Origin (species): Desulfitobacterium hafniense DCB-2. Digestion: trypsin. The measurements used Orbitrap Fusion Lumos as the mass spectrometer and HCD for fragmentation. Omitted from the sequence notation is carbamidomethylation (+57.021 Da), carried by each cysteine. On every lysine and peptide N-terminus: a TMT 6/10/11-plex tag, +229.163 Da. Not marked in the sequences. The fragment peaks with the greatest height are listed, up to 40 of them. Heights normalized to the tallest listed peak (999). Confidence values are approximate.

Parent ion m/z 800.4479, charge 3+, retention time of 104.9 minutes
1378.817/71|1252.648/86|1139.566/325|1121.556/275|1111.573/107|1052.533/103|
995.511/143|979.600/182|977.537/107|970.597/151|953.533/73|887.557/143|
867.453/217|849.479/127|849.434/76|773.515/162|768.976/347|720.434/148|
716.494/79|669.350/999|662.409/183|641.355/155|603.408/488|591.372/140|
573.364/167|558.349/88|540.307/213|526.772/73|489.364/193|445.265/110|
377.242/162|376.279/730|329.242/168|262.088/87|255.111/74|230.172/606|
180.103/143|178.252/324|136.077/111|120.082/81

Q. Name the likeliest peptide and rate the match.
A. FYEPTQGSILM[+15.9949]NGINIK
Estimated confidence: 0.99

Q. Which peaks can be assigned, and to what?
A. 120.08 is imm F, 136.08 is imm Y, 230.17 is tag ion, 262.09 is int(M[+15.9949]N), 376.28 is y1, 377.24 is b1, 489.36 is y2, 540.31 is b2, 603.41 is y3, 641.36 is a3, 669.35 is b3, 716.49 is y4, 773.52 is y5, 849.43 is b5-H2O, 867.45 is b5, 887.56 is y6, 970.60 is y7-CH4SO, 995.51 is b6, 1052.53 is b7, 1111.57 is a8, 1121.56 is b8-H2O, 1139.57 is b8, 1252.65 is b9

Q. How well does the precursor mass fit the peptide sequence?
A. That is an error of +10.3 ppm, since the calculated m/z is 800.4397.